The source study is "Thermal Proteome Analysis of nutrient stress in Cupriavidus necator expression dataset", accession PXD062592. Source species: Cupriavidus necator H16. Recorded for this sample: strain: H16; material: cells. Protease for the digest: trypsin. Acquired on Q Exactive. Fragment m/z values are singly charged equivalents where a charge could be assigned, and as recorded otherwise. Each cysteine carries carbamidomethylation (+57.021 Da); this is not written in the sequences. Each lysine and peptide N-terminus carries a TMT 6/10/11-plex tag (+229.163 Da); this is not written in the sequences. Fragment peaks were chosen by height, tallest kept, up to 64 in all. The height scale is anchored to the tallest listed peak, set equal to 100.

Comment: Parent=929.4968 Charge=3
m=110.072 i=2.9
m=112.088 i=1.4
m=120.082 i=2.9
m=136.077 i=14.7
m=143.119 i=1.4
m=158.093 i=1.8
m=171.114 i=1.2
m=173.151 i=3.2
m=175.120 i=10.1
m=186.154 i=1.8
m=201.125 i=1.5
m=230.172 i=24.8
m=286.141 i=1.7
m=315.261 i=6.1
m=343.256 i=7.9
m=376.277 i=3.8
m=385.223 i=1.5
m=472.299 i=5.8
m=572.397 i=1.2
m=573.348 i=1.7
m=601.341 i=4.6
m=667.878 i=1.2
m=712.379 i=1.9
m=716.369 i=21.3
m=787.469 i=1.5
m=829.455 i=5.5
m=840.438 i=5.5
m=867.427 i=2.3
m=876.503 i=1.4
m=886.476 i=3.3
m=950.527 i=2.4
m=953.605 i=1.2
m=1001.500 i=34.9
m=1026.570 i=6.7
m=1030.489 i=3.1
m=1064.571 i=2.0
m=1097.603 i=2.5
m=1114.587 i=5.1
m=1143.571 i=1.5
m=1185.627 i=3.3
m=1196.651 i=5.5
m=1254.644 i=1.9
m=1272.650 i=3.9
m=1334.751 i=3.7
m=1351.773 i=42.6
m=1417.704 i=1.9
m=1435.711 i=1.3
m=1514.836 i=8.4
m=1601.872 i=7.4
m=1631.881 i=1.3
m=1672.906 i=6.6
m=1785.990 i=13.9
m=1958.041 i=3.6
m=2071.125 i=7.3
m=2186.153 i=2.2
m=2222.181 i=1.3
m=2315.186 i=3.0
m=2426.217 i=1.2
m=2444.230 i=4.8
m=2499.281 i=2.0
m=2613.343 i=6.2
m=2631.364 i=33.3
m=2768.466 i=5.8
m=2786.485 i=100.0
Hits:
* IEEDLGDIASYPGKGAFYNLR, probability 0.99
Modified residues: only the fixed ones
Formula: C121[13C]8H198N28[15N]2O38
Calculated mass: 2785.4692 Da
Precursor error: -0.2 ppm
Share of listed intensity explained: 81%
Cleavages seen: 16 of 20
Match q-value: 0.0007
Protein: Enolase (eno, Q0KCE2)
Protein's organism: Cupriavidus necator
Observed mass: 2785.469 Da
Order not fixed by the main ion series: P12-K14, G15-A16, Y18-N19
Fragment matches:
112.09  imm. R-NH3
120.08  imm. F
136.08  imm. Y
143.12  internal-LG-CO
158.09  y1-NH3
171.11  internal-LG
175.12  y1
230.17  tag ion
286.14  internal-DLG
315.26  a1
343.26  b1
385.22  y3-NH3
472.30  b2
573.35  a3
601.34  b3
667.88  y10-NH3^2
712.38  y5
716.37  b4
787.47  internal-PGKGAF
829.46  b5
840.44  y7
886.48  b6
1001.50  b7
1114.59  b8
1185.63  b9
1254.64  b10-H2O
1272.65  b10
1334.75  y10-NH3
1351.77  y10
1417.70  b11-H2O
1435.71  b11
1514.84  y11
1601.87  y12
1672.91  y13
1785.99  y14
1958.04  y16
2071.13  y17
2186.15  y18
2222.18  b17
2315.19  y19
2426.22  y20-H2O
2444.23  y20
2499.28  b19
2786.49  prec